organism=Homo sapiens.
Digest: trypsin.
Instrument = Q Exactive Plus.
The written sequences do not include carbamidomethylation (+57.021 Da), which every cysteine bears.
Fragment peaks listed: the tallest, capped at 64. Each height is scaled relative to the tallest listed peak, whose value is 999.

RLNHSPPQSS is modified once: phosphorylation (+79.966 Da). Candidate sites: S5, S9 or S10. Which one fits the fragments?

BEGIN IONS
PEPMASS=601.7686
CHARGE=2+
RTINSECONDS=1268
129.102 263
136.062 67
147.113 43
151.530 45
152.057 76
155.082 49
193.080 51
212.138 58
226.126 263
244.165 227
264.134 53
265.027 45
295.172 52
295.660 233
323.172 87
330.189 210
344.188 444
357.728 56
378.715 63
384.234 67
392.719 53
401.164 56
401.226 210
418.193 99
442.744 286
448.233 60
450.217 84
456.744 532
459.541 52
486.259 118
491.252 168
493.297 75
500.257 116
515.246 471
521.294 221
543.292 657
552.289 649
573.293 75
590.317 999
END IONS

Fits S5, not S9: y2 at 193.080 and y5 at 515.246. Localization to S5 is in line with y2 at 193.080 and y5 at 515.246; localization to S10 is not. It is on S5, making the peptide RLNHS[Phospho]PPQSS.

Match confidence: 99%
Fragment assignments:
ion	m/z
b5-H3PO4	590.317
b8-H3PO4++	456.744
y5	515.246
b6-H3PO4++	344.188
b5-H3PO4++	295.660
b4	521.294
b9-H3PO4++	500.257
y4	418.193
internal-PPQ	323.172
a4	493.297
b3	384.234
y4-NH3	401.164
y2	193.080